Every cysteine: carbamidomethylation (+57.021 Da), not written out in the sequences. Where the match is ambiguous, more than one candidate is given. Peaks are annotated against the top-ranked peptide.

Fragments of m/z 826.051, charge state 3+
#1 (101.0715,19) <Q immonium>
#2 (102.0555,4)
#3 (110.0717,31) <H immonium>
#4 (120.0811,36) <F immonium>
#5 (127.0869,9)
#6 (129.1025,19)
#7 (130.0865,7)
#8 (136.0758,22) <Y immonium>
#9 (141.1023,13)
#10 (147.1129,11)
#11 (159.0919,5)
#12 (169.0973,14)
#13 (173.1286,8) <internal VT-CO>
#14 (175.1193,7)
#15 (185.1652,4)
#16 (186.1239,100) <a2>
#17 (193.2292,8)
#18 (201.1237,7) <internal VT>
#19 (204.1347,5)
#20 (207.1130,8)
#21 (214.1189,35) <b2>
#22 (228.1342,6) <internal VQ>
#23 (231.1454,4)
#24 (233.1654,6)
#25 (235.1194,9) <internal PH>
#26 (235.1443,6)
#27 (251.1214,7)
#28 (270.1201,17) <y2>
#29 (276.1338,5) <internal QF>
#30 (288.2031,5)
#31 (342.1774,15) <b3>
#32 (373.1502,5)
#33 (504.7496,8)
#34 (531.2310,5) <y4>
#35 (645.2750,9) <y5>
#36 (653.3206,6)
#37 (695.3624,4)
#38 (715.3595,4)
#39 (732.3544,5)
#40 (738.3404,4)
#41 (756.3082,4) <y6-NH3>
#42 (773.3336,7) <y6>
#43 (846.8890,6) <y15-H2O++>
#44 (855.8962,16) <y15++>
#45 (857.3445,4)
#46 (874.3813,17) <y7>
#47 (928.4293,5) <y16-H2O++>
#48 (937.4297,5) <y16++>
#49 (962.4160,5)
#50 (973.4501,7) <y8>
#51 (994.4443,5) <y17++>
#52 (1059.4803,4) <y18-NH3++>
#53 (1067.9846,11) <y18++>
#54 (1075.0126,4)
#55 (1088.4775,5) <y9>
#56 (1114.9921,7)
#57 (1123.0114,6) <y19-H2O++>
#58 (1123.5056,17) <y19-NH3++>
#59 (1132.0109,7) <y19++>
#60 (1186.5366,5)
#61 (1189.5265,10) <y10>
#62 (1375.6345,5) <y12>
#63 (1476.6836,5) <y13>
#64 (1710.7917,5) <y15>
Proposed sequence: NVQFNYPHTSVTDVTQNNFHN, 0.99
Formula: C108H154N32O36; Calculated monoisotopic mass: 2475.1203 Da; Intensity explained: 70%; Taxon: Homo sapiens; Precursor neutral mass: 2475.131 Da

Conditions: Sample origin: Homo sapiens. Spectra were acquired by HCD fragmentation.